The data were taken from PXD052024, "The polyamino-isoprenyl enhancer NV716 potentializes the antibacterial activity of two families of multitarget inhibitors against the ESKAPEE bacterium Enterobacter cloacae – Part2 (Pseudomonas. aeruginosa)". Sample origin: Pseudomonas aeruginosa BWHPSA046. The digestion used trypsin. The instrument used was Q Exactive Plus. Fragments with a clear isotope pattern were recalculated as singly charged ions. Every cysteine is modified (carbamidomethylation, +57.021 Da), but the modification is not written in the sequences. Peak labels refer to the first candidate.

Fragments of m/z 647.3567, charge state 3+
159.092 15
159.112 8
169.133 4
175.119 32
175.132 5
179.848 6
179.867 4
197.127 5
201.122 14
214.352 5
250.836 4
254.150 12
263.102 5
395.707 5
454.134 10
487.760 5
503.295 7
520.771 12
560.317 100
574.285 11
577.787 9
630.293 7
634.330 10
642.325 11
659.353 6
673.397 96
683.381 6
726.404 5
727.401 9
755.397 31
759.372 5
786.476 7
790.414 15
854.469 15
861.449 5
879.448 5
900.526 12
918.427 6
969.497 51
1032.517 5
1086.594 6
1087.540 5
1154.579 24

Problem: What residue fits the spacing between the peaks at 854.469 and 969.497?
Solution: The spacing of 115.028 matches aspartate (D), whose residue mass is 115.027.

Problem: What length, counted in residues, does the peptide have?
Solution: Peptide length = 18 residues.

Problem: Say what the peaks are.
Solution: y1 = 175.119, y4 = 503.295, b10++ = 520.771, y5 = 560.317, b11++ = 577.787, b12++ = 634.330, b6 = 642.325, y6 = 673.397, b7 = 755.397, y7 = 786.476, b8 = 854.469, y8 = 900.526, b9 = 969.497, y10 = 1086.594, b11 = 1154.579

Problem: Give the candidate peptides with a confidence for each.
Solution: IERN[Deamidated]GALVDANLLGIQSR [90%]

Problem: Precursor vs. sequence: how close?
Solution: Error in ppm: -0.2 (calculated m/z 647.3568).

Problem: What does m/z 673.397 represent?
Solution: The ion y6 gives the peak at m/z 673.397; it corresponds to the last 6 residues (LGIQSR), charge 1+.

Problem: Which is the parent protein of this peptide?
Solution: DNA polymerase I (polA, Q9HT80), residues 524 to 541.